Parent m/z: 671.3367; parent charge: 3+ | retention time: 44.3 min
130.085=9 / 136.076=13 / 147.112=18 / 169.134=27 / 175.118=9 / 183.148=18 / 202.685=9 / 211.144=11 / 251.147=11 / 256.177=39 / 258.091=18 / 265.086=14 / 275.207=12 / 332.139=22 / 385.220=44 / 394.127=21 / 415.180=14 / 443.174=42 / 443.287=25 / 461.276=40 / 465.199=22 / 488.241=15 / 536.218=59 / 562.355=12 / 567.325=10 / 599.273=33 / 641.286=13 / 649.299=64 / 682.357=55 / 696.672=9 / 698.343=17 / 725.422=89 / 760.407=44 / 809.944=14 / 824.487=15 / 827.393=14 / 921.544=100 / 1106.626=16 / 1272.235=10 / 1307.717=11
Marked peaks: y1 at 147.112 | y2 at 275.207 | y5 at 562.355 | y6 at 725.422 | y7 at 824.487 | y8 at 921.544 | y8²⁺ at 461.276 | y10 at 1106.626 | y12²⁺ at 682.357 | y13²⁺ at 760.407 | y14²⁺ at 809.944 | b2 at 265.086 | b3 at 394.127 | b5 at 649.299 | y1-NH3 at 130.085 | int VR at 256.177 | int PC(cam) at 258.091 | int EVR at 385.220 | int PC(cam)GQ at 443.174 | int C(triox)EVR at 536.218 | imm Y at 136.076
Call: IC(triox)EVRPC(cam)GQPVYSSLKK (fairly confident)
Modifications: trioxidation on C2 and carbamidomethylation on C7
Chemical formula: C85H142N24O28S2
Calculated monoisotopic mass: 2010.9867 Da
Mass error: +0.8 ppm
Intensity explained: 71%
Bond coverage: 11 of 16
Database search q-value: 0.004
From protein: CCN family member 1 (Ccn1, P18406)
Protein positions: 264-280
Observed mass: 2010.988 Da

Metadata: Sample source (organism): Mus musculus. The peptides come from proteins digested with trypsin. Fragmentation by HCD; spectra measured on Q Exactive.